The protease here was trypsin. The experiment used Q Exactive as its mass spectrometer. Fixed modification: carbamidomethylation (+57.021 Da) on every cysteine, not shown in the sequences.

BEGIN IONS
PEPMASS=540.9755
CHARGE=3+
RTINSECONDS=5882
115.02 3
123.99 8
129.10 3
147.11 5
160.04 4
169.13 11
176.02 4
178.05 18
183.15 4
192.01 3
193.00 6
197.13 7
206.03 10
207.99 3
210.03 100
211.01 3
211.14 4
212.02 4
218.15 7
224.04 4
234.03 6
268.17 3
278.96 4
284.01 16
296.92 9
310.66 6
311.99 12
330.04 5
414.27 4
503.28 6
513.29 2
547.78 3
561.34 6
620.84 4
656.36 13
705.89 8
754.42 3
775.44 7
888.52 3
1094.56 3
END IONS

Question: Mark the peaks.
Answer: 147.11 y1 +K, 218.15 y2 +A, 414.27 y4 +PV, 561.34 y5 +F, 775.44 y7 +VD, 888.52 y8 +I, 513.29 y9(2+) +H, 620.84 y12(2+) +SGA, 656.36 y13(2+) +A, 705.89 y14(2+) +V, 754.42 y15(2+) +P, 503.28 y15(3+), 211.14 b2 +LP, 129.10 y1-18, 183.15 a2, 268.17 internal-PVA

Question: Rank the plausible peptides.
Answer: LPVASGAHIVDFPVAK
Estimated confidence: 0.99